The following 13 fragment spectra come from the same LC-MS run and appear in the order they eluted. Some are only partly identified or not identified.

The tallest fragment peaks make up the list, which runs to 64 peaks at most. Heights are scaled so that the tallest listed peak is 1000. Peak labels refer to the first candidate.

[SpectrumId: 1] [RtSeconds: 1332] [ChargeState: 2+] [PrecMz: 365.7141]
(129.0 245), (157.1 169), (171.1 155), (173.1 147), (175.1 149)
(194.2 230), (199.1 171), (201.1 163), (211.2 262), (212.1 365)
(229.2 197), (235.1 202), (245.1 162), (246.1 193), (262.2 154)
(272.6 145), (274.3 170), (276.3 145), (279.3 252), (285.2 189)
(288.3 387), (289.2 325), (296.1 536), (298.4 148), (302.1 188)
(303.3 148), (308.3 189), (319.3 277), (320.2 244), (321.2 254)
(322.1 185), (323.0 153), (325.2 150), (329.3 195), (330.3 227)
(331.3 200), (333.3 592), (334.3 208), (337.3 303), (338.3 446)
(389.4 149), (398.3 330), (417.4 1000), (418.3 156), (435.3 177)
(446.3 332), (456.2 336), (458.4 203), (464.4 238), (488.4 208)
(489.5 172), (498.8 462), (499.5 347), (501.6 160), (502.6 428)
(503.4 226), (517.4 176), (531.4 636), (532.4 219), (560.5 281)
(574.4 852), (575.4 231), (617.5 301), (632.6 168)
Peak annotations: none
Peptide call: unidentified
Precursor neutral mass: 729.414 Da

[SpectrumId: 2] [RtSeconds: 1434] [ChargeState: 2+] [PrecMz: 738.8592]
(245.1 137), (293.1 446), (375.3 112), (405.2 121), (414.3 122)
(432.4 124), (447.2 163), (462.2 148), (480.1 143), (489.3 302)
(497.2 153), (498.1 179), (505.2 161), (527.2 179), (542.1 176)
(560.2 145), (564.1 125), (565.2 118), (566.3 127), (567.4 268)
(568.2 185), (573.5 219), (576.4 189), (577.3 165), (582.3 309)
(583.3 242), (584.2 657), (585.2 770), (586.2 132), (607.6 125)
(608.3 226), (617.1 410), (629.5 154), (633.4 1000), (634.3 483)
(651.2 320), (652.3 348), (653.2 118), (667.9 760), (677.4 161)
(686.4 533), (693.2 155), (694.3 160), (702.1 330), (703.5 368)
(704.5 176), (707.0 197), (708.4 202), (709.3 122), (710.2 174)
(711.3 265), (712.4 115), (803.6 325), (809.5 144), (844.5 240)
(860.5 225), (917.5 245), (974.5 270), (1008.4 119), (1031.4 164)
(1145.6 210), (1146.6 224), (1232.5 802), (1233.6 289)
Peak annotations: none
Peptide call: unassigned
Precursor neutral mass: 1475.704 Da

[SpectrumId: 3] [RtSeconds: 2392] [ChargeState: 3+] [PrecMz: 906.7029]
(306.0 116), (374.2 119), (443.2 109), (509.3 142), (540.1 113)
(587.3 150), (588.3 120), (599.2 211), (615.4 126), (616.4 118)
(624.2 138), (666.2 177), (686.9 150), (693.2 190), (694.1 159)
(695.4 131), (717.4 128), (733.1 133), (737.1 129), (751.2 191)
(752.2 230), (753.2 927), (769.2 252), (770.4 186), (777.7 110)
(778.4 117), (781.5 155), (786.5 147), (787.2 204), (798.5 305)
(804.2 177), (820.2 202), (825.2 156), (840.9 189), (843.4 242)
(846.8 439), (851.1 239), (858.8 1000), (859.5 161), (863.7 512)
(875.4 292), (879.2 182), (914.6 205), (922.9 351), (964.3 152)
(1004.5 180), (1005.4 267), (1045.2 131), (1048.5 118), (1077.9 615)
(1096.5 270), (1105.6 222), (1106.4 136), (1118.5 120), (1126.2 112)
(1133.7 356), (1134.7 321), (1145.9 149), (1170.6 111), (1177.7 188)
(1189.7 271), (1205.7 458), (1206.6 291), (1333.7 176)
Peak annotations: none
Peptide call: unassigned
Precursor neutral mass: 2717.087 Da

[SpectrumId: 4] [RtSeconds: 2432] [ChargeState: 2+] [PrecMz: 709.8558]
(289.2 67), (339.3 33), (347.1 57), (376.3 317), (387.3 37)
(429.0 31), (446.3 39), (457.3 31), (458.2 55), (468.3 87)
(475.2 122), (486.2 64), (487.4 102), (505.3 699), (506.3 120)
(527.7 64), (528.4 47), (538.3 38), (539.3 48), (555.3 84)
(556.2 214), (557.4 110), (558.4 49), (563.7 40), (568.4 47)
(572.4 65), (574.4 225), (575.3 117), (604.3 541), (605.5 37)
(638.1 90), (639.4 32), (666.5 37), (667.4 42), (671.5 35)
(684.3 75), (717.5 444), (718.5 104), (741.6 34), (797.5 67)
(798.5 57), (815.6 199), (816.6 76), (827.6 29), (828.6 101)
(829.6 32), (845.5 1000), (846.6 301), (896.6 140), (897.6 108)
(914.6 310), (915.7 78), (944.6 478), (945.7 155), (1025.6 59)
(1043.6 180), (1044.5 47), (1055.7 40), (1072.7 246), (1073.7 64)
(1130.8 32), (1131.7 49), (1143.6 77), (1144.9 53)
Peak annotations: none
Peptide call: not identified
Precursor neutral mass: 1417.697 Da

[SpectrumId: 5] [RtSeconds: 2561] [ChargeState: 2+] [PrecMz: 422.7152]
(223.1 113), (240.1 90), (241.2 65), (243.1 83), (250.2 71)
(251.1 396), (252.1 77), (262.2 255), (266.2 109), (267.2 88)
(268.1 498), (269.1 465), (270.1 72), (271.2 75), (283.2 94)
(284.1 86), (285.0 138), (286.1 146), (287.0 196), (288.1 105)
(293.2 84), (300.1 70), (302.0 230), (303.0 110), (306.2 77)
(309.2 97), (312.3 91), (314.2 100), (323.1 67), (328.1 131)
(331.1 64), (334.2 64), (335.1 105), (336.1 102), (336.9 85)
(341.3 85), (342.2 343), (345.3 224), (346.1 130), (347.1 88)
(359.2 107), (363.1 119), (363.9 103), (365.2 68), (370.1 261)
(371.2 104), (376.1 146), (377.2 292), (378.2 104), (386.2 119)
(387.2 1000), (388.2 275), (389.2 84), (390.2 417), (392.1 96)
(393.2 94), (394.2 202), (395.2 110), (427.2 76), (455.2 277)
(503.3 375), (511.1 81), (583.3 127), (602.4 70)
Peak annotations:
| m/z | ion |
|---|---|
| 262.2 | y2 |
| 390.2 | y3 |
| 503.3 | y4 |
| 602.4 | y5 |
| 243.1 | b2 |
| 342.2 | b3 |
| 455.2 | b4 |
| 583.3 | b5 |
| 314.2 | a3 |
| 427.2 | a4 |
Peptide call: (-17.03)-QMVLQDK (prob. 30%)
Precursor neutral mass: 843.416 Da

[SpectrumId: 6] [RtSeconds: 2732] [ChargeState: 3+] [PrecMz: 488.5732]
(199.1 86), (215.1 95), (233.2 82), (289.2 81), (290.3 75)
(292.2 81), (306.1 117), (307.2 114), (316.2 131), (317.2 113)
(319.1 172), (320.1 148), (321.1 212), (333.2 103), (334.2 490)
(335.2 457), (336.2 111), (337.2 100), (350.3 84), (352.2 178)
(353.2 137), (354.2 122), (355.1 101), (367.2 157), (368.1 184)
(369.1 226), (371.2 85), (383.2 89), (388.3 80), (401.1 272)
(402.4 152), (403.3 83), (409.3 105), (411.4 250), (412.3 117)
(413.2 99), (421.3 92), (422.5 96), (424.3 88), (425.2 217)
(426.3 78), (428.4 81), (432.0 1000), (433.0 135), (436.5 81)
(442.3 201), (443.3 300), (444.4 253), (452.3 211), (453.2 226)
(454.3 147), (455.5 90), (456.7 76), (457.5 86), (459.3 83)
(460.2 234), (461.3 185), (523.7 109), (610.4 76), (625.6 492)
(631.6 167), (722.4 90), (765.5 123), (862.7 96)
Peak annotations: none
Peptide call: no reliable match
Precursor neutral mass: 1462.698 Da

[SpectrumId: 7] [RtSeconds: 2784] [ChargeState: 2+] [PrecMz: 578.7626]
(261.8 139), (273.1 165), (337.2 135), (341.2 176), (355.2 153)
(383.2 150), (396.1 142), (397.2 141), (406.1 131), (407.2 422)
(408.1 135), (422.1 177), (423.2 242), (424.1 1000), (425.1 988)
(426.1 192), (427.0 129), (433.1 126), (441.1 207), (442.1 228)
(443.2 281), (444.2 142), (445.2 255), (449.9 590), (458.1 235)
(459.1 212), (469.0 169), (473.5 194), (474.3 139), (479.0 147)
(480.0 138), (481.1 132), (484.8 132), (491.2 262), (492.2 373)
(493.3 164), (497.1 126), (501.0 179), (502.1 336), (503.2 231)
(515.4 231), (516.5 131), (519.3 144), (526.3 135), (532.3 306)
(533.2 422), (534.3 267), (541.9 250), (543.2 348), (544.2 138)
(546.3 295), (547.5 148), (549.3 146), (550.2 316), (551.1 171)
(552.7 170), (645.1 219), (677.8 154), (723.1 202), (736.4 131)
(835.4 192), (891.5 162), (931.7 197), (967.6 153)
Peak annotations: none
Peptide call: not identified
Precursor neutral mass: 1155.511 Da

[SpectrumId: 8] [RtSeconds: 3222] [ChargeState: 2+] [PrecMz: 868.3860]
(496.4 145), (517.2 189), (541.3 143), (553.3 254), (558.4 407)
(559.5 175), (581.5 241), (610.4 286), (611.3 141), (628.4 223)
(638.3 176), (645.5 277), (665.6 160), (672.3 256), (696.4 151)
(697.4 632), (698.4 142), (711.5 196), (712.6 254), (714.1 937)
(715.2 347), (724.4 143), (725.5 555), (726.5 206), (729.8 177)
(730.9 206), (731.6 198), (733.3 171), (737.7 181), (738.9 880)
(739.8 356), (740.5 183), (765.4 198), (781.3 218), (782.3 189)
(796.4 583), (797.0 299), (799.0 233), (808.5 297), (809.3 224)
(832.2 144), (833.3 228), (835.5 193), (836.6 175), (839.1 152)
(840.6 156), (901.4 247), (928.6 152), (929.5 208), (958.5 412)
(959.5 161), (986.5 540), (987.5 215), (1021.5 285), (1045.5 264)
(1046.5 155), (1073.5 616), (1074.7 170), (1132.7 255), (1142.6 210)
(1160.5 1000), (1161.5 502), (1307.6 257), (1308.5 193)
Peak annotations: none
Peptide call: unidentified
Precursor neutral mass: 1734.757 Da

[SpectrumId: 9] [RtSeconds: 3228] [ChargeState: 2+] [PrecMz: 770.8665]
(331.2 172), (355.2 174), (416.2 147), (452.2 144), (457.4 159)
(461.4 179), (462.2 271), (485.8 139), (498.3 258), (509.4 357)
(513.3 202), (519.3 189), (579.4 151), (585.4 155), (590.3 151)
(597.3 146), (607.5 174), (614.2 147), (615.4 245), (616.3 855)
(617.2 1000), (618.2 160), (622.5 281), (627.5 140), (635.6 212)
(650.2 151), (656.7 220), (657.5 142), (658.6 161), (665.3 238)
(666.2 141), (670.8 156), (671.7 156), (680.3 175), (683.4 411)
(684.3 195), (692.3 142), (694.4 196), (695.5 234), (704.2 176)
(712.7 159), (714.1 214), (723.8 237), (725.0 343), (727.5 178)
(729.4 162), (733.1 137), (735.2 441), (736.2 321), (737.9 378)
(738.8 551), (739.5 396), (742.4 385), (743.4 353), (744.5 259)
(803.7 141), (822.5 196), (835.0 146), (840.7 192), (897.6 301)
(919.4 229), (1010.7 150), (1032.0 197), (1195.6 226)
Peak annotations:
| m/z | ion |
|---|---|
| 509.4 | y4 |
| 622.5 | y5 |
| 840.7 | y7 |
| 658.6 | y12^2+ |
| 513.3 | b5 |
| 919.4 | b9 |
| 1195.6 | b11 |
| 683.4 | b7-H2O |
| 684.3 | b7-H2O isotope |
Peptide call: (-17.03)-QNADTSTAFLYAQK (prob. 30%)
Precursor neutral mass: 1539.718 Da

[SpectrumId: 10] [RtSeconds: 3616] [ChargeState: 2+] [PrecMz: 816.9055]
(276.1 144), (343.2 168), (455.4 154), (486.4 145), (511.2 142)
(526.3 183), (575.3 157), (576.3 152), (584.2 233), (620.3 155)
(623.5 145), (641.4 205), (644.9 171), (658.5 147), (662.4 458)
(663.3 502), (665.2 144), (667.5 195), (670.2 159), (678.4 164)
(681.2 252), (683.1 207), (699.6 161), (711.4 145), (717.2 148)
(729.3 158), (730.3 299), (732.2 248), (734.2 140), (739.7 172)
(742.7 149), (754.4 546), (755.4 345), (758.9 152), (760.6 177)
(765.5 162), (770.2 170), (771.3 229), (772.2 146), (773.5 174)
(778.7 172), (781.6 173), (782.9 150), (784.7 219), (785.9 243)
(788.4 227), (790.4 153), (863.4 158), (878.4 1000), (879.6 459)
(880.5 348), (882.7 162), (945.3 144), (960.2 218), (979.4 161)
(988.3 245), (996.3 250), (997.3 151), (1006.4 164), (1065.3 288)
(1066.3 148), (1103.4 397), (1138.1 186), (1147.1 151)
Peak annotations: none
Peptide call: no peptide assigned
Precursor neutral mass: 1631.796 Da

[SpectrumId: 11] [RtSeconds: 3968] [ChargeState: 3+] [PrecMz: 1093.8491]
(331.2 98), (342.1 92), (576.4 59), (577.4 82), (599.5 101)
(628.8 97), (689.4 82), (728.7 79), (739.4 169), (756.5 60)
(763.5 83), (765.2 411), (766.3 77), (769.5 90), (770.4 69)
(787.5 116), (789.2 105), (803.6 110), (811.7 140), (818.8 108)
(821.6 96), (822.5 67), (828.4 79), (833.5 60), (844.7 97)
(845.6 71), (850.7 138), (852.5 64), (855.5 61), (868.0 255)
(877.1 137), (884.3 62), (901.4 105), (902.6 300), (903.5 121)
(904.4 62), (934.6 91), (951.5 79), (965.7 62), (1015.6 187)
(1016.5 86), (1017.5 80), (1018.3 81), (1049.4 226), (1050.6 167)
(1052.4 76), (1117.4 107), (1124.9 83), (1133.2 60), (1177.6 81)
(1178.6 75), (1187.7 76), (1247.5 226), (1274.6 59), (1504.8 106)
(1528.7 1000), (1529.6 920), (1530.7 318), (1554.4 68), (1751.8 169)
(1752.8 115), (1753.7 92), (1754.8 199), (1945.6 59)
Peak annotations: none
Peptide call: unassigned
Precursor neutral mass: 3278.525 Da

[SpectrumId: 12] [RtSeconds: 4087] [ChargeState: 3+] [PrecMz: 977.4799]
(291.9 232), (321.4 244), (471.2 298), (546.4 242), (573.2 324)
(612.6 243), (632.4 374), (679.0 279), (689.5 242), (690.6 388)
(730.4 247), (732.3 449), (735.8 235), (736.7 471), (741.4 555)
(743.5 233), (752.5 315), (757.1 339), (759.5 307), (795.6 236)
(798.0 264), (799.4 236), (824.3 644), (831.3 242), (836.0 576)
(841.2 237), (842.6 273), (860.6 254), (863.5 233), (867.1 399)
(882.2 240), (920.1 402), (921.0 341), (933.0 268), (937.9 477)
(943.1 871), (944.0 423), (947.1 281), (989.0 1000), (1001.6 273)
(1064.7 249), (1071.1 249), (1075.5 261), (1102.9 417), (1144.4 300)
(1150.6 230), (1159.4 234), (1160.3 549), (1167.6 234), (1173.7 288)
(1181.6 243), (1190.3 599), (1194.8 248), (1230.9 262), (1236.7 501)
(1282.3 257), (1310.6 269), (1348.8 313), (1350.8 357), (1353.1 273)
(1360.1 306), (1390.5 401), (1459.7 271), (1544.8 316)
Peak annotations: none
Peptide call: no confident match
Precursor neutral mass: 2929.418 Da

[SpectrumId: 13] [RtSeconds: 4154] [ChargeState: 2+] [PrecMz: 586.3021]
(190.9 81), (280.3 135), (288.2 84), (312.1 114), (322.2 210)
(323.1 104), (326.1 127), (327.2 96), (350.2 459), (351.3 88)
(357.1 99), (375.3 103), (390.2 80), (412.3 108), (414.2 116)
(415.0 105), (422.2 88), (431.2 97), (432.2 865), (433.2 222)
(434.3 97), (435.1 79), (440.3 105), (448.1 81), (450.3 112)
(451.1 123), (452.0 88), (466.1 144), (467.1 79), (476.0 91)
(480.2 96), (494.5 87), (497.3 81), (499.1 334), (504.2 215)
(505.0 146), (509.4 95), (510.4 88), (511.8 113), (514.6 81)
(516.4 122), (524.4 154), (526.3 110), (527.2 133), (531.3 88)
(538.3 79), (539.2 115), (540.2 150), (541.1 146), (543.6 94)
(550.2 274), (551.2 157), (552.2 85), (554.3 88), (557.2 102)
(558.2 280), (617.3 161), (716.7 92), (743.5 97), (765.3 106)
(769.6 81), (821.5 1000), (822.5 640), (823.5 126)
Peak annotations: none
Peptide call: unassigned
Precursor neutral mass: 1170.590 Da

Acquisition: Species: Trypanosoma cruzi Dm28c. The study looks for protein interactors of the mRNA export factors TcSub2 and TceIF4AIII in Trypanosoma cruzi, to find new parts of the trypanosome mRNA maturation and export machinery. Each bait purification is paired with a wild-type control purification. The protease here was trypsin. Instrument used: LTQ Orbitrap XL ETD. Fragment tolerance: 0.5 m/z.